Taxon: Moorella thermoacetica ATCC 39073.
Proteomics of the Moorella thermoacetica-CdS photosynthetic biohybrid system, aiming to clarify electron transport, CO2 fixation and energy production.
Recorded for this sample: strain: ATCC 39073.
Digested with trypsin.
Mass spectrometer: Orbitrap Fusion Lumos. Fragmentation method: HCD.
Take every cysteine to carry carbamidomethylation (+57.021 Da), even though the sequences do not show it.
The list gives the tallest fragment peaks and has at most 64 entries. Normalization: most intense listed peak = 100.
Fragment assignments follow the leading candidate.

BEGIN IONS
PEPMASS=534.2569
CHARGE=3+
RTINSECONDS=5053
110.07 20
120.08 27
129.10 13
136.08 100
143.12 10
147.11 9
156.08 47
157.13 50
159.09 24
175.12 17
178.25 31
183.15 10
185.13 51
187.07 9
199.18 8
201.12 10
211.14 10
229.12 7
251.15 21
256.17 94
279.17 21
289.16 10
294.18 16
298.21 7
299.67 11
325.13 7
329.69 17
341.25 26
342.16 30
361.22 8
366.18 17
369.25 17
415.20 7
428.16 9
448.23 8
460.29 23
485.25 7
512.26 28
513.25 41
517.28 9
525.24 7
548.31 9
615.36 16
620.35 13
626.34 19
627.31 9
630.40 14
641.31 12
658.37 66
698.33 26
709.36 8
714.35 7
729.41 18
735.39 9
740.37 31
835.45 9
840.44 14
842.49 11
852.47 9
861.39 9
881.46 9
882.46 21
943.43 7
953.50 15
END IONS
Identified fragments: 156.08 = y1; 342.16 = y2; 512.26 = y4; 641.31 = y5; 698.33 = y6; 861.39 = y7; 251.15 = b2; 366.18 = b3; 513.25 = b4; 626.34 = b5; 740.37 = b6; 943.43 = b8-NH3; 714.35 = b12-H2O^2; 485.25 = a4; 110.07 = Imm-H; 120.08 = Imm-F; 136.08 = Imm-Y; 159.09 = Imm-W
Candidates:
1. IHDFINYGEGLWH (confidence 99%)
Mods: none | Molecular formula: C76H101N19O20 | Calculated mass: 1599.7470 Da | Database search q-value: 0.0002 | Specificity: one end was not made by the enzyme | Residues the ladder does not order: I1-H2, G10-L11